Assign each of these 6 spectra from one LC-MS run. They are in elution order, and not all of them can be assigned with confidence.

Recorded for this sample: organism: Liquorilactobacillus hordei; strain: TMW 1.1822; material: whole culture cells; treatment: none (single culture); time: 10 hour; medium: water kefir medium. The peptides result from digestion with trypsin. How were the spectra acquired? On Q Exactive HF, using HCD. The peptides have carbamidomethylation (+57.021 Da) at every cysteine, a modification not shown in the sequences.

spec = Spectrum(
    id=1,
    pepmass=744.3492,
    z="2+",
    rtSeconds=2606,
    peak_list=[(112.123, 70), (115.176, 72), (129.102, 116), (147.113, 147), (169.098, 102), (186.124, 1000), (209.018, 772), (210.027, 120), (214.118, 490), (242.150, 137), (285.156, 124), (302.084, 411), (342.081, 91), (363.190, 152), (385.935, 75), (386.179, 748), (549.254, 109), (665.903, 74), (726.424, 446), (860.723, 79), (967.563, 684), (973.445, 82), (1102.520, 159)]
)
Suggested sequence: RGGDPDELVADSEK [more likely than not, 75%] / none of these [less likely, 25%]
What each peak is: y1 = 147.11 | y3 = 363.19 | y5 = 549.25 | y10 = 1102.52 | b4 = 386.18 | y1-H2O = 129.10

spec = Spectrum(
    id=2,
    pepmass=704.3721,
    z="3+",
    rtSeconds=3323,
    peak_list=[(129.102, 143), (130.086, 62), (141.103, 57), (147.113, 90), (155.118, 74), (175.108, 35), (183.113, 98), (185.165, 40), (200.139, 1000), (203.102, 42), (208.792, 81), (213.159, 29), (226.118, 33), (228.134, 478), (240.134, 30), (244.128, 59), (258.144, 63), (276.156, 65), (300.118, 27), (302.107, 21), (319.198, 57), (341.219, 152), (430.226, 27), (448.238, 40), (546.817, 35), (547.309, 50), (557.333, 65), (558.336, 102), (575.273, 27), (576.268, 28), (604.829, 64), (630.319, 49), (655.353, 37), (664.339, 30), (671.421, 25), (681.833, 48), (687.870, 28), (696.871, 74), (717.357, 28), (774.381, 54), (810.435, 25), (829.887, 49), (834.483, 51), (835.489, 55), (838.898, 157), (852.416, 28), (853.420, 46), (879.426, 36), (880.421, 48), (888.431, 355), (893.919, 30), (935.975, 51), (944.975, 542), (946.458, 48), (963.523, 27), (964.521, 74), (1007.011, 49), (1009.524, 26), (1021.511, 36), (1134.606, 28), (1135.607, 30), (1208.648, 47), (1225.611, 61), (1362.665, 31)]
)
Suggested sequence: unassigned

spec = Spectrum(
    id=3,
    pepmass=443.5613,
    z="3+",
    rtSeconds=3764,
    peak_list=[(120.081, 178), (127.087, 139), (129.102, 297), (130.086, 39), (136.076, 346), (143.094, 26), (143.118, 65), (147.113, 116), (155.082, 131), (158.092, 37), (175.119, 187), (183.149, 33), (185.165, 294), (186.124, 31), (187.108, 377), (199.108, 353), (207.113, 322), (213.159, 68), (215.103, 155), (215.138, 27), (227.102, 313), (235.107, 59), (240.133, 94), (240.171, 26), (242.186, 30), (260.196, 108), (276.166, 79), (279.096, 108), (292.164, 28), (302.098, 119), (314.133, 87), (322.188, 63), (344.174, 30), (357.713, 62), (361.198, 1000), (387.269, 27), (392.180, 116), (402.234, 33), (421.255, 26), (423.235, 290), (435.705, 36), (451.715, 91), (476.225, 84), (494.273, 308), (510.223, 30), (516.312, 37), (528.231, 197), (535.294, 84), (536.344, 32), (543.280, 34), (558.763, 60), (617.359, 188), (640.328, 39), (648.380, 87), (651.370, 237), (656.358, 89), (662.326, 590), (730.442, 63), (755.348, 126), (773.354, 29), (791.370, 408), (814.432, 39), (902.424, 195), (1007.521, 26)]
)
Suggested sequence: IVDVFDDSYKK [more likely than not, 80%] / none of these [less likely, 20%]
What each peak is: y1 = 147.11 | y5 = 640.33 | y6 = 755.35 | y7 = 902.42 | y7^2 = 451.72 | y9^2 = 558.76 | b2 = 213.16 | y1-H2O = 129.10 | y1-NH3 = 130.09 | a2 = 185.17 | imm. F = 120.08 | imm. Y = 136.08

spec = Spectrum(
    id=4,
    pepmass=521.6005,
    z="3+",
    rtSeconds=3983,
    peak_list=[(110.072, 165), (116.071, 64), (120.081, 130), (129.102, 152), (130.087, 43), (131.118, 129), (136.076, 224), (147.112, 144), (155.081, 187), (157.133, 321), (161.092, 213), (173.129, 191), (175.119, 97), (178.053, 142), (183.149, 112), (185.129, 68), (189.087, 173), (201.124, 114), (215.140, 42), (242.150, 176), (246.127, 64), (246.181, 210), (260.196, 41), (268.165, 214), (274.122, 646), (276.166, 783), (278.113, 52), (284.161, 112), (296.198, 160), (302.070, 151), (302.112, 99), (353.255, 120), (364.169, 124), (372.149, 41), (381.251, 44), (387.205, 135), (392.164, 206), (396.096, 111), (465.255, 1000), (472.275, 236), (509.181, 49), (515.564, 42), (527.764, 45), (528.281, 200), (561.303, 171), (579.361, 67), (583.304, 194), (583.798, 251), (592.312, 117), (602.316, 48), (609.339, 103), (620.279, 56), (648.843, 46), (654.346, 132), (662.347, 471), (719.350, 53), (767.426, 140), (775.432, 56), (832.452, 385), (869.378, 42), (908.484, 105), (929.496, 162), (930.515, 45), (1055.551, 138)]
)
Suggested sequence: no reliable match
Seems to contain ions of: IPGITGIDTR/2 at m/z 521.80, with y1 = 175.12 | b3 = 268.17 | y2 = 276.17 | b4 = 381.25 | y5 = 561.30 | y6 = 662.35 | b8 = 767.43 | y7 = 775.43 | y8 = 832.45

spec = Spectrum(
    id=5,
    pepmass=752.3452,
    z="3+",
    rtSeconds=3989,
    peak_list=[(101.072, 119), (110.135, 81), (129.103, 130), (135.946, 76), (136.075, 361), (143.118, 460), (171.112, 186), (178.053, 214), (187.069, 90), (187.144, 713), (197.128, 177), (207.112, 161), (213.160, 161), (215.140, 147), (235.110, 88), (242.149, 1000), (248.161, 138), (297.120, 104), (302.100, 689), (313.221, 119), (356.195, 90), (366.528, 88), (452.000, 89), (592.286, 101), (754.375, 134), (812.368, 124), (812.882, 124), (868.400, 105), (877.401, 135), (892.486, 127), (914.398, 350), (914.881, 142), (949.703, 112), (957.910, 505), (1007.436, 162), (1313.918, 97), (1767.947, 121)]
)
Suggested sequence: GALVSGFAYENEDHEM[Oxidation]QITK [about even, 60%] / none of these [about even, 40%]
What each peak is: y2 = 248.16 | y15^2 = 914.40 | y16^2 = 957.91 | y17^2 = 1007.44 | b3 = 242.15 | y1-H2O = 129.10 | a2 = 101.07 | imm. Y = 136.08

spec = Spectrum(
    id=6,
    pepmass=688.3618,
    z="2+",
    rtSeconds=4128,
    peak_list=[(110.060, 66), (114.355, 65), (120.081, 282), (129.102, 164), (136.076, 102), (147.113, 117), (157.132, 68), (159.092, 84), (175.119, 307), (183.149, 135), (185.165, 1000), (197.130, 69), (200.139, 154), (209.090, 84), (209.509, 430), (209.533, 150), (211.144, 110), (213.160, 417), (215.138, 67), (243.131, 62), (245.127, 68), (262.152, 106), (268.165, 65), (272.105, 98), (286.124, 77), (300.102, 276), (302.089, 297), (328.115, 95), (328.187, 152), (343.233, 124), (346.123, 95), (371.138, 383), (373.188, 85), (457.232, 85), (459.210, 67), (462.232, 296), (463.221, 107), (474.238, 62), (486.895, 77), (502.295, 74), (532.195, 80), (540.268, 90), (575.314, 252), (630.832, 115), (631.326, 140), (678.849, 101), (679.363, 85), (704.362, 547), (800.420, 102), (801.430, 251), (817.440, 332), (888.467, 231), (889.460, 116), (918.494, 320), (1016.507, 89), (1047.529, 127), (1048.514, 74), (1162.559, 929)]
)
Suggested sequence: unassigned